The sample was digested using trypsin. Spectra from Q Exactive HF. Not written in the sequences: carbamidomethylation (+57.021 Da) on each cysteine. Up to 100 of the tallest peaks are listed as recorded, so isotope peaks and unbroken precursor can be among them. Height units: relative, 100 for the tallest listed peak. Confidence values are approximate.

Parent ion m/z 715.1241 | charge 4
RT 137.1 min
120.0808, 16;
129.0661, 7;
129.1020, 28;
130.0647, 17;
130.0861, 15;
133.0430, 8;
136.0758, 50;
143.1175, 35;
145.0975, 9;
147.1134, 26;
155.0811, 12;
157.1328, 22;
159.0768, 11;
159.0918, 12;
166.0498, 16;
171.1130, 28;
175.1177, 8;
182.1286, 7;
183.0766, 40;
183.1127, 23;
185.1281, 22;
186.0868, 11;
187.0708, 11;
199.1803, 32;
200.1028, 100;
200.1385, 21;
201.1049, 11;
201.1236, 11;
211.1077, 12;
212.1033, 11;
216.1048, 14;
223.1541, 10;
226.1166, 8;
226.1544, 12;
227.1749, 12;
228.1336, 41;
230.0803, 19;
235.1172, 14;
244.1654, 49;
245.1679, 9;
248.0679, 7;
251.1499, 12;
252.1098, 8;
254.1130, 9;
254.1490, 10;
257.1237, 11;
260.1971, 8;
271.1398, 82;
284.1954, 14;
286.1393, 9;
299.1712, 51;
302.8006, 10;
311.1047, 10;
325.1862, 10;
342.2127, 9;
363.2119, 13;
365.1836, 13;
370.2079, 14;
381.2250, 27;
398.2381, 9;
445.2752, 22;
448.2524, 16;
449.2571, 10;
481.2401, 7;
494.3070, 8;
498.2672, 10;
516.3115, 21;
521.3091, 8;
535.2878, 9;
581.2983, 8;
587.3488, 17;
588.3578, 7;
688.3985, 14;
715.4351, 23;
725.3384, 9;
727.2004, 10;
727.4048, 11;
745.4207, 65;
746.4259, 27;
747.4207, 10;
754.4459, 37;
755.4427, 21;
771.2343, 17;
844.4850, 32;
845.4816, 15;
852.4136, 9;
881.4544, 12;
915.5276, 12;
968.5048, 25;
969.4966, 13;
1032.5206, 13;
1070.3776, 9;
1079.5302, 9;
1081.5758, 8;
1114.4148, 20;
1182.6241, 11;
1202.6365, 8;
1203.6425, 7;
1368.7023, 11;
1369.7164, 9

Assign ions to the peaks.
147.1134 y(1) +K; 244.1654 y(2) +P; 381.2250 y(3) +H; 494.3070 y(4) +L; 881.4544 y(7) +CVQ; 968.5048 y(8) +S; 1081.5758 y(9) +I; 1182.6241 y(10) +T; 1368.7023 y(11) +W; 200.1028 b(2) +AQ; 271.1398 b(3) +A; 370.2079 b(4) +V; 498.2672 b(5) +Q; 129.1020 y(1)-H2O; 130.0861 y(1)-NH3; 226.1544 y(2)-H2O; 363.2119 y(3)-H2O; 183.0766 b(2)-NH3; 254.1130 b(3)-NH3; 481.2401 b(5)-NH3; 342.2127 a(4); 228.1336 internal GAV; 299.1712 internal QAV; 398.2381 internal AVQV; 133.0430 imm C(cam); 159.0918 imm W; 201.1049 b(2) iso1; 245.1679 y(2) iso1; 1369.7164 y(11) iso1

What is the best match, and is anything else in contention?
AQAVQVATEGAVNHLWTISCVQLHPK
Assignment confidence: near certain
Next best: nothing close